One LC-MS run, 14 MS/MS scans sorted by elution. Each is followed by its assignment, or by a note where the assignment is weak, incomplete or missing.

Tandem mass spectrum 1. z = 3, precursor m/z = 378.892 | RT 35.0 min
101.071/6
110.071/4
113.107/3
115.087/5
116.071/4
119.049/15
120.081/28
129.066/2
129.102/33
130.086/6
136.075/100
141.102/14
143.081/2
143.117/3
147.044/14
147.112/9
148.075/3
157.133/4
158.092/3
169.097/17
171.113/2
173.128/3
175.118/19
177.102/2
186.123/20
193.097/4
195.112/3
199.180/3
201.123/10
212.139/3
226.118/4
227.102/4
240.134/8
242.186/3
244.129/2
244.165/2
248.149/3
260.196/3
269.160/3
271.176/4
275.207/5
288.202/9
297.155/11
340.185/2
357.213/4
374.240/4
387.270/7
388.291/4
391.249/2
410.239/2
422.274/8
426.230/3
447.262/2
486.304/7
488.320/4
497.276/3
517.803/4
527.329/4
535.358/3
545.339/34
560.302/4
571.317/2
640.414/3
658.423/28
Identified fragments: 175.118 is y1, 288.202 is y2, 387.270 is y3, 488.320 is y4, 545.339 is y5, 658.423 is y6, 422.274 is y7++, 486.304 is y9++, 158.092 is y1-NH3, 271.176 is y2-NH3, 527.329 is y5-H2O, 640.414 is y6-H2O, 193.097 is a2, 101.071 is int. GA-CO, 129.066 is int. GA, 143.117 is int. LG-CO, 171.113 is int. LG, 173.128 is int. TV-CO, 201.123 is int. TV, 136.075 is Y immonium
Leading candidate: YGAK(cam)LGTVIR (0.85) / (cam)-YGAKLGTVIR (0.05)
The doubt is over which residue is modified.
Share of listed intensity explained: 48%; Backbone bonds with an ion: 8 of 9; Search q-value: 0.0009; Residues whose order the peaks leave open: G2-A3

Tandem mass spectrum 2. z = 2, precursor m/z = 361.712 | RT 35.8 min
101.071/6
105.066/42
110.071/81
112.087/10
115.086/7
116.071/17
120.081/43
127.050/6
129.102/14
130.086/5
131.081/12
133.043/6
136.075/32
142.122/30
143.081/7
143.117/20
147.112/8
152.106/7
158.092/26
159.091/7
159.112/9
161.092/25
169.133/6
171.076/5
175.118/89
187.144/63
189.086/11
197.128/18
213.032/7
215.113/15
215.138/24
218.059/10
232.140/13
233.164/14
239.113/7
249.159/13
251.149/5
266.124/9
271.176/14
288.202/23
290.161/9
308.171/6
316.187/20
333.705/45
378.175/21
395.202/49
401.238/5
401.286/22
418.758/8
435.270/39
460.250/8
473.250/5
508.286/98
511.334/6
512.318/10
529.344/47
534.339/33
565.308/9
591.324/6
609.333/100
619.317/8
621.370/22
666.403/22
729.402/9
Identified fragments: 215.138 is y2, 316.187 is y3, 609.333 is y6, 251.149 is b2, 308.171 is b3, 508.286 is b5, 197.128 is y2-H2O, 591.324 is y6-H2O, 290.161 is b3-H2O, 395.202 is int. HGVT, 110.071 is H immonium
Leading candidate: LHGVTPV (0.95)
Share of listed intensity explained: 30%; Backbone bonds with an ion: 5 of 6; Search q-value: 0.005; Residues whose order the peaks leave open: P6-V7

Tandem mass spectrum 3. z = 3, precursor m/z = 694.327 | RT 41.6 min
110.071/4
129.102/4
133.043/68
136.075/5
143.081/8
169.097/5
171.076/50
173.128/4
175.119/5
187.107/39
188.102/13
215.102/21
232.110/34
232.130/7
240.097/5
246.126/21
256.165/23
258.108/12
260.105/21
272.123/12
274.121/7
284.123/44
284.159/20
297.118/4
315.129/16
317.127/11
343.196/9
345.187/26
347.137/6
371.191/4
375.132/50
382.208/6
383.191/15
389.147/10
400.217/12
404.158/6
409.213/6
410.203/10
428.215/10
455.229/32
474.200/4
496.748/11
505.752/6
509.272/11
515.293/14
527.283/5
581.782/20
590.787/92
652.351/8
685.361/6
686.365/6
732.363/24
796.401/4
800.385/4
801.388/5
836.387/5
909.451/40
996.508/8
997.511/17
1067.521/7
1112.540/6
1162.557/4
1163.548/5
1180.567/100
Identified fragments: 175.119 is y1, 345.187 is y3, 515.293 is y5, 652.351 is y6, 796.401 is y8, 909.451 is y9, 455.229 is y9++, 505.752 is y10++, 1067.521 is y11, 1180.567 is y12, 590.787 is y12++, 732.363 is y15++, 215.102 is b2, 375.132 is b3, 474.200 is b4, 496.748 is y10-H2O++, 1162.557 is y12-H2O, 1163.548 is y12-NH3, 581.782 is y12-H2O++, 187.107 is a2, 347.137 is a3, 143.081 is int. P(ox)G-CO, 171.076 is int. P(ox)G, 232.110 is int. VC(cam)-CO, 240.097 is int. GSP(ox)-H2O, 258.108 is int. GSP(ox), 260.105 is int. VC(cam), 272.123 is int. P(ox)GT, 284.159 is int. P(ox)GI, 315.129 is int. GSP(ox)G, 317.127 is int. C(cam)VG, 371.191 is int. SP(ox)GI, 404.158 is int. C(cam)VGS, 110.071 is H immonium, 133.043 is C(cam) immonium
Leading candidate: DVC(cam)VGSP(ox)GIP(ox)GTP(ox)GSHGLP(ox)GR (0.70)

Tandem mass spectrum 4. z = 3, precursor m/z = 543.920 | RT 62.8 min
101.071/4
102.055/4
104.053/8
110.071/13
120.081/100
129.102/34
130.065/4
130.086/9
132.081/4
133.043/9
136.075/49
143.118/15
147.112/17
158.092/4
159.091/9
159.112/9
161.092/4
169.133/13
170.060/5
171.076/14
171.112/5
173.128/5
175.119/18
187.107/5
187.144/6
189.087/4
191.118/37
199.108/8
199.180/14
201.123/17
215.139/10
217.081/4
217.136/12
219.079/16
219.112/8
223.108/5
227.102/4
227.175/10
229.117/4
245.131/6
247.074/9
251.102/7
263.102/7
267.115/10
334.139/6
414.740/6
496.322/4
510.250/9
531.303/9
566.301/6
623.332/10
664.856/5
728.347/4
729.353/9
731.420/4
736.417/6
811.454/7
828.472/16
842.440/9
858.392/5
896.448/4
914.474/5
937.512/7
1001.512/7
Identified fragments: 147.112 is y1, 496.322 is y4, 914.474 is y8, 1001.512 is y9, 219.112 is b2, 334.139 is b3, 129.102 is y1-H2O, 130.086 is y1-NH3, 937.512 is y9-CH4SO, 191.118 is a2, 104.053 is M immonium, 110.071 is H immonium, 120.081 is F immonium, 136.075 is Y immonium
Leading candidate: AFDMYSGDVM(ox)HLVK as its M+1 isotope (0.75)

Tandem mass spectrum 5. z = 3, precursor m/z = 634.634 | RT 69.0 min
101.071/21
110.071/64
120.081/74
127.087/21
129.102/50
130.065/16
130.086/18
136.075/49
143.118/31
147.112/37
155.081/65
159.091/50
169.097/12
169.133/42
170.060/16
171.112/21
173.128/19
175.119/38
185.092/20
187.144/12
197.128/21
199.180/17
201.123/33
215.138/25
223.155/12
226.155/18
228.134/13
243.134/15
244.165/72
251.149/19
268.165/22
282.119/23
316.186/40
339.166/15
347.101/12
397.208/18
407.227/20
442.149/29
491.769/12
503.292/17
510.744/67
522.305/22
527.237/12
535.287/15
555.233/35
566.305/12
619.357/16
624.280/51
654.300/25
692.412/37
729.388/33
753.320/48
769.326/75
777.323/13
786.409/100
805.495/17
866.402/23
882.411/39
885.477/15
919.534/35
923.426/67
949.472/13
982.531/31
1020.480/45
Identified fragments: 147.112 is y1, 244.165 is y2, 407.227 is y3, 624.280 is y5, 753.320 is y6, 866.402 is y7, 923.426 is y8, 1020.480 is y9, 510.744 is y9++, 282.119 is b3, 442.149 is b4, 555.233 is b5, 654.300 is b6, 769.326 is b7, 882.411 is b8, 129.102 is y1-H2O, 130.086 is y1-NH3, 226.155 is y2-H2O, 527.237 is a5, 268.165 is int. LPG, 347.101 is int. EGC(cam), 397.208 is int. PGLE, 110.071 is H immonium, 136.075 is Y immonium
Leading candidate: SGHC(cam)LVDLPGLEGC(cam)YPK (0.99)
Share of listed intensity explained: 47%; Backbone bonds with an ion: 13 of 16; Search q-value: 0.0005; Residues whose order the peaks leave open: S1-H3, G13-C14

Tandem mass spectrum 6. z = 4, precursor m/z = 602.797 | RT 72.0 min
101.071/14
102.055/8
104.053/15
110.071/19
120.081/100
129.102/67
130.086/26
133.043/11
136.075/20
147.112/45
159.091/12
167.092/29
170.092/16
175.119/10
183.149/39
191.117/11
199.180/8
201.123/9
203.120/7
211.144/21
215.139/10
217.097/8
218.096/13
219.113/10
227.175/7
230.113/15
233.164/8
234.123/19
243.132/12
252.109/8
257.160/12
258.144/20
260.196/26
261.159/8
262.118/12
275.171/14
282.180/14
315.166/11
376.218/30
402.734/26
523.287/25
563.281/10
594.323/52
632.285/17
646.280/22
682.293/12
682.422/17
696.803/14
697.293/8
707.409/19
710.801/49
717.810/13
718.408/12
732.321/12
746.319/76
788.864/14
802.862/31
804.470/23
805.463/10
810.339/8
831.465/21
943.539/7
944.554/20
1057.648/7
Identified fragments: 147.112 is y1, 275.171 is y2, 376.218 is y3, 523.287 is y4, 594.323 is y5, 707.409 is y6, 402.734 is y7++, 315.166 is b3, 563.281 is b5, 810.339 is b7, 646.280 is b11++, 710.801 is b12++, 746.319 is b13++, 802.862 is b14++, 129.102 is y1-H2O, 130.086 is y1-NH3, 257.160 is y2-H2O, 258.144 is y2-NH3, 183.149 is int. LP-CO, 191.117 is int. AF-CO, 211.144 is int. LP, 219.113 is int. AF, 230.113 is int. TQ, 252.109 is int. GH(cam), 282.180 is int. ALP, 101.071 is Q immonium, 102.055 is E immonium, 104.053 is M immonium, 110.071 is H immonium, 120.081 is F immonium, 133.043 is C(cam) immonium
Leading candidate: KGETFSC(cam)MVGH(cam)EALPLAFTQK (0.55) / KGETFSC(cam)M(cam)VGHEALPLAFTQK (0.10)
The doubt is over which residue is modified.

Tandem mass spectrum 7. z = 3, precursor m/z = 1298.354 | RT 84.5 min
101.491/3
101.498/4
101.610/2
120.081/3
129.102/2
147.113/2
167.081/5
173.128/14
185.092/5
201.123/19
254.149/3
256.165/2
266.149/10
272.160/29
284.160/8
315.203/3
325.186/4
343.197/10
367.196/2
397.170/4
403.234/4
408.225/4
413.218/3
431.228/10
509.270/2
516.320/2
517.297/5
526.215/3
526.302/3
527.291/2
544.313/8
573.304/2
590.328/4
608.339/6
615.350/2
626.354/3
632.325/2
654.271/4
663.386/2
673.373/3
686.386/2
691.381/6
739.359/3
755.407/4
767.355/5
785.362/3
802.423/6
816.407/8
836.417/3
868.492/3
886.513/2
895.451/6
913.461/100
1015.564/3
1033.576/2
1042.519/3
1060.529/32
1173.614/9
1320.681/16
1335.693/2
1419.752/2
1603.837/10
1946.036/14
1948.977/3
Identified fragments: 526.302 is y4, 673.373 is y5, 802.423 is y6, 343.197 is b3, 1419.752 is b27++, 509.270 is y4-NH3, 325.186 is b3-H2O, 315.203 is a3, 120.081 is F immonium
Leading candidate: LQTQGLGTALKILFSEKLIANMPESGPSYEFHLTR as its M+3 isotope (0.55)

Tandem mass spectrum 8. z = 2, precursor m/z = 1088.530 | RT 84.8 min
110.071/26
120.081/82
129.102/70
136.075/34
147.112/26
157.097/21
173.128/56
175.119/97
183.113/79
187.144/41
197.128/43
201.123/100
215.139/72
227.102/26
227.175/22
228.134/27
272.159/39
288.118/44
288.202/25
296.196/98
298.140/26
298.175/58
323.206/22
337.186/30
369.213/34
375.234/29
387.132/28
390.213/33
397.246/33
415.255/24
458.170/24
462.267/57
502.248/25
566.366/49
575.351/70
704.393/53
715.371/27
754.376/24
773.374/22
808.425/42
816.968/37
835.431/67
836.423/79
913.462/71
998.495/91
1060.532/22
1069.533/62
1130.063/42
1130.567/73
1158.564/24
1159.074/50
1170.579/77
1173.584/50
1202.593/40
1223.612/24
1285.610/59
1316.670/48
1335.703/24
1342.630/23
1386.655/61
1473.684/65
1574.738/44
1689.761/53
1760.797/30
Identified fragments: 175.119 is y1, 288.202 is y2, 375.234 is y3, 462.267 is y4, 575.351 is y5, 704.393 is y6, 835.431 is y7, 998.495 is y8, 1069.533 is y9, 1170.579 is y10, 1285.610 is y11, 1386.655 is y12, 1473.684 is y13, 1574.738 is y14, 1689.761 is y15, 1760.797 is y16, 201.123 is b2, 415.255 is b4, 183.113 is b2-H2O, 296.196 is b3-H2O, 397.246 is b4-H2O, 173.128 is a2, 187.144 is int. TI-CO, 197.128 is int. TI-H2O, 215.139 is int. TI, 288.118 is int. TAD, 136.075 is Y immonium
Leading candidate: VTITADTSTDTAYMELSSLR as its M+1 isotope (0.99)
Share of listed intensity explained: 53%; Backbone bonds with an ion: 17 of 19; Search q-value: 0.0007; Residues whose order the peaks leave open: V1-T2, I3-T4

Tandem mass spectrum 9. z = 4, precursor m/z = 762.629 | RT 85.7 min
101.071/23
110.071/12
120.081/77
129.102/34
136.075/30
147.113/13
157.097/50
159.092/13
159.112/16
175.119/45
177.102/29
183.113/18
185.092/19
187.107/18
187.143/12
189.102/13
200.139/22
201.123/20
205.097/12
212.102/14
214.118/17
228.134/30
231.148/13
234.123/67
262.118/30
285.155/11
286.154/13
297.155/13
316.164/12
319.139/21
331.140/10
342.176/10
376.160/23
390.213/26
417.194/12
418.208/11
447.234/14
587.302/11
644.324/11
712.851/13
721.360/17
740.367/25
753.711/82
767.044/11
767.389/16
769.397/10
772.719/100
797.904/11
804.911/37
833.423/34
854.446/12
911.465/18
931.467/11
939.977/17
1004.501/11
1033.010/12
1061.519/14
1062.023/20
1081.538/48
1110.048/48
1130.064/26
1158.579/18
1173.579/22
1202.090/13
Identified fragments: no assignments
Leading candidate: unknown

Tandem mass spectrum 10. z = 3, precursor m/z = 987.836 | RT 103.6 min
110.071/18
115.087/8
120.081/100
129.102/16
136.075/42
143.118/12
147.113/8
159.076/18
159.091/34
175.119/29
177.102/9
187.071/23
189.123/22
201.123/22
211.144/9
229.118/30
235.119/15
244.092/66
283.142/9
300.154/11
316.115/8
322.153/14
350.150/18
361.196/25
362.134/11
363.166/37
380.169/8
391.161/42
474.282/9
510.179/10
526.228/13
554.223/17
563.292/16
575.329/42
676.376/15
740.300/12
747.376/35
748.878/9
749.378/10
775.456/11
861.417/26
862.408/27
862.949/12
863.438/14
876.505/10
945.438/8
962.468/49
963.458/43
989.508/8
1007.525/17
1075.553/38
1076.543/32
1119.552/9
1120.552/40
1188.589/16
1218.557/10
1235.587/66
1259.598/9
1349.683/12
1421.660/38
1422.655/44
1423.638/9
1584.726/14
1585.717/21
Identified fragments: 189.123 is y2, 676.376 is b7, 1007.525 is b10, 1349.683 is b13, 748.878 is b14++, 989.508 is b10-H2O, 115.087 is a2, 110.071 is H immonium, 120.081 is F immonium, 749.378 is b14++ iso1
Leading candidate: AALPSHVVTMLDNFPTNLHPMSQLSAAV (0.90)
Share of listed intensity explained: 15%; Backbone bonds with an ion: 5 of 27; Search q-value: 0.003; Residues whose order the peaks leave open: A1-V7, V8-M10, L11-N13, P15-A26, A27-V28

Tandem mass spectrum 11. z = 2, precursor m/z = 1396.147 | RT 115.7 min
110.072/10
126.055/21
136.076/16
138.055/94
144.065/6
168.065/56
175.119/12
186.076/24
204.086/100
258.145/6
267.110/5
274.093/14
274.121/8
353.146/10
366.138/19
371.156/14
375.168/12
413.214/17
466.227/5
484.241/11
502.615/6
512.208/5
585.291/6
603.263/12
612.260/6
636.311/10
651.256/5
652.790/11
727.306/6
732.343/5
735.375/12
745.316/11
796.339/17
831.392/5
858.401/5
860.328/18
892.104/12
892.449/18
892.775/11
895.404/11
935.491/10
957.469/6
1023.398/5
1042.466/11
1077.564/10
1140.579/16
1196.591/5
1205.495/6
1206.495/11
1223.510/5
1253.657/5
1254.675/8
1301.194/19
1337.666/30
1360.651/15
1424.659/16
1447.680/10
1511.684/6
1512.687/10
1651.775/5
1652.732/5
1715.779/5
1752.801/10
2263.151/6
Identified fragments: 175.119 is y1, 796.339 is y5, 895.404 is y6, 1042.466 is y7, 1424.659 is y11, 1511.684 is y12, 1715.779 is y14, 858.401 is y14++, 651.256 is y4-NH3, 732.343 is y5-CH4SO, 1360.651 is y11-CH4SO, 1651.775 is y14-CH4SO, 371.156 is b4-H2O, 484.241 is b5-H2O, 585.291 is b6-H2O, 745.316 is b7-H2O, 957.469 is b9-H2O, 1512.687 is y12 iso1
Leading candidate: ESATITC(cam)LVTGFSPADVFVQW(diox)M(ox)QR (0.40)

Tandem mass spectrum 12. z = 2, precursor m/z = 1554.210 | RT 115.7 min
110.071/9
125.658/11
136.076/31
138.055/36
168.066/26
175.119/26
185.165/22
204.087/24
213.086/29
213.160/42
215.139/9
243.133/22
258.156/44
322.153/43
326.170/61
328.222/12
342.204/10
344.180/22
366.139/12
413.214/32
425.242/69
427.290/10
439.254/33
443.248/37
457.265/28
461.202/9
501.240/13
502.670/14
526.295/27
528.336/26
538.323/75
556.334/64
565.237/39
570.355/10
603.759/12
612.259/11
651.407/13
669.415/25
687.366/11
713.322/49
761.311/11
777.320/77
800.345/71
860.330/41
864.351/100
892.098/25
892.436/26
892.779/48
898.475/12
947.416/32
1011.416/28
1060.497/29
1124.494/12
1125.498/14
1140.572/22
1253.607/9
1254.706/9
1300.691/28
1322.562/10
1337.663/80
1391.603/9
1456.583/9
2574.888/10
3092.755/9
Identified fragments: 175.119 is y1, 322.153 is y2, 565.237 is y4, 777.320 is y6, 864.351 is y7, 1011.416 is y8, 1124.494 is y9, 213.160 is b2, 342.204 is b3, 443.248 is b4, 556.334 is b5, 669.415 is b6, 258.156 is y2-CH4SO, 501.240 is y4-CH4SO, 713.322 is y6-CH4SO, 800.345 is y7-CH4SO, 947.416 is y8-CH4SO, 1060.497 is y9-CH4SO, 425.242 is b4-H2O, 538.323 is b5-H2O, 651.407 is b6-H2O, 185.165 is a2, 528.336 is a5, 326.170 is int. IET-H2O, 328.222 is int. TLL, 344.180 is int. IET, 457.265 is int. IETL, 461.202 is int. LMDT, 136.076 is Y immonium, 1125.498 is y9 iso1
Leading candidate: VIETLLMDTPSSYEAAMELFSPDQDM(ox)R as its M+2 isotope (0.90)
Share of listed intensity explained: 62%; Backbone bonds with an ion: 12 of 26; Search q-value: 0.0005; Residues whose order the peaks leave open: V1-I2, M7-E18, P22-D23, Q24-D25

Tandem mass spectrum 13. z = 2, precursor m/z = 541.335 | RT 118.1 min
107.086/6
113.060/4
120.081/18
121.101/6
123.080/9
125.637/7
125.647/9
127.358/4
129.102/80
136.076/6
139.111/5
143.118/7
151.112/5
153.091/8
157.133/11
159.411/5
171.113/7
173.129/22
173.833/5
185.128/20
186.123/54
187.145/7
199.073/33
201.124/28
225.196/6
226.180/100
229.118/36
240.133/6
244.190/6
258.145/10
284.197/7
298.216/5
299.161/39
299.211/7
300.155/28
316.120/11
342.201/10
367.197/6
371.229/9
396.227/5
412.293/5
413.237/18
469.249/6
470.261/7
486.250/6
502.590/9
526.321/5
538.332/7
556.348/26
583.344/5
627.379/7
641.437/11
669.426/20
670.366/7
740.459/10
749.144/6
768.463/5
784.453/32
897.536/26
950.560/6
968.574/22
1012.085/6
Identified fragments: 258.145 is y2, 371.229 is y3, 556.348 is y5, 669.426 is y6, 897.536 is y8, 968.574 is y9, 185.128 is b2, 300.155 is b3, 413.237 is b4, 526.321 is b5, 583.344 is b6, 129.102 is y1-H2O, 240.133 is y2-H2O, 950.560 is y9-H2O, 157.133 is a2, 284.197 is int. LLG, 342.201 is int. DLL, 412.293 is int. LLGK
Leading candidate: LADLLGKIQ(-nh3)K (0.75)

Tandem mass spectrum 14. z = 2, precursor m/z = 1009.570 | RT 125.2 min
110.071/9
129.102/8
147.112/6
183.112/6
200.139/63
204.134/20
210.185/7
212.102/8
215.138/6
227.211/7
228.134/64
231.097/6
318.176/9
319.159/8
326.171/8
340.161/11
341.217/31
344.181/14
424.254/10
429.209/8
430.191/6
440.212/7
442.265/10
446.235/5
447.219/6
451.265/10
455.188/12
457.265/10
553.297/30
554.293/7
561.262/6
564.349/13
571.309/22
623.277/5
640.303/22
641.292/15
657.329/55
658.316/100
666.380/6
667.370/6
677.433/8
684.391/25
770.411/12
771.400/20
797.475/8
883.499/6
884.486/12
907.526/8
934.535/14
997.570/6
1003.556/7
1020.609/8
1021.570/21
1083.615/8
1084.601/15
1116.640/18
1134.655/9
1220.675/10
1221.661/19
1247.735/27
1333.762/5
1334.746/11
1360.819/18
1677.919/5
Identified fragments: 147.112 is y1, 204.134 is y2, 319.159 is y3, 447.219 is y4, 561.262 is y5, 658.316 is y6, 771.400 is y7, 884.486 is y8, 997.570 is y9, 1084.601 is y10, 1221.661 is y11, 1334.746 is y12, 1677.919 is y15, 228.134 is b2, 341.217 is b3, 442.265 is b4, 571.309 is b5, 684.391 is b6, 797.475 is b7, 934.535 is b8, 1021.570 is b9, 1134.655 is b10, 1247.735 is b11, 1360.819 is b12, 129.102 is y1-H2O, 429.209 is y4-H2O, 430.191 is y4-NH3, 641.292 is y6-NH3, 424.254 is b4-H2O, 553.297 is b5-H2O, 666.380 is b6-H2O, 667.370 is b6-NH3, 1003.556 is b9-H2O, 1116.640 is b10-H2O, 200.139 is a2, 212.102 is int. PN, 215.138 is int. IT, 231.097 is int. TE, 326.171 is int. ITE-H2O, 340.161 is int. PNQ, 344.181 is int. ITE, 451.265 is int. IIHS, 455.188 is int. PNQN(deam), 457.265 is int. IITE, 110.071 is H immonium
Leading candidate: NIITEIIHSILLPNQN(deam)GK (0.85) / NIITEIIHSILLPN(deam)QNGK (0.10)
The doubt is over which residue is modified.
Share of listed intensity explained: 78%; Backbone bonds with an ion: 16 of 17; Residues whose order the peaks leave open: N1-I2

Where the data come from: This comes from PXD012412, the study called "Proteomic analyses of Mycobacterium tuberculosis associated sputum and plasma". Organisms in this study: Mycobacterium tuberculosis and Homo sapiens. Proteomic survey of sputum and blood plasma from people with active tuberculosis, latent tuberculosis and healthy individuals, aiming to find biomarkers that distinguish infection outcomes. Recorded for this sample: extract: FASP tryptic digest. The proteins were cleaved with trypsin. The measurements used Q Exactive as the mass spectrometer and HCD for fragmentation.